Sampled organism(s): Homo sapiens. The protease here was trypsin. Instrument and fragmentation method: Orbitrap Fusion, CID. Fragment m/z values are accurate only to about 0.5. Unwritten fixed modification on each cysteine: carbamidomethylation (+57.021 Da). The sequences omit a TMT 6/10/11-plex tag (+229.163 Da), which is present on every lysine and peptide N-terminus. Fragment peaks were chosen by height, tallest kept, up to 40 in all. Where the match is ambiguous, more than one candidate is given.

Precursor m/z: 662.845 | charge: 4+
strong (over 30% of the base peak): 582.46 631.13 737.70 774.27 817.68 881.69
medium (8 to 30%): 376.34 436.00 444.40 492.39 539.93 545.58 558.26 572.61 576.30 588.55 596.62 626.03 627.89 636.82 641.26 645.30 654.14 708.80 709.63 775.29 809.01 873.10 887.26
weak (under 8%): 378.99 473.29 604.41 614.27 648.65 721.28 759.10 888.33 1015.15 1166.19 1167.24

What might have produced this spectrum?
CPASEIQCGSGECIHKK [confident]

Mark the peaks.
376.34 y1; 436.00 y3++; 572.61 y5++; 636.82 y6++; 708.80 y8++; 737.70 y9++; 817.68 y10++; 545.58 y10+++; 881.69 y11++; 721.28 y15+++; 558.26 b3; 645.30 b4; 774.27 b5; 887.26 b6; 444.40 b6++; 588.55 b8++; 492.39 y4++ or y9+++; 775.29 b5 isotope; 888.33 b6 isotope

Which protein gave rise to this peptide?
Very low-density lipoprotein receptor (VLDLR, P98155), residues 239 to 255.

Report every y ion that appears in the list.
y1, y3, y5, y6, y8, y9, y10, y11 and y15.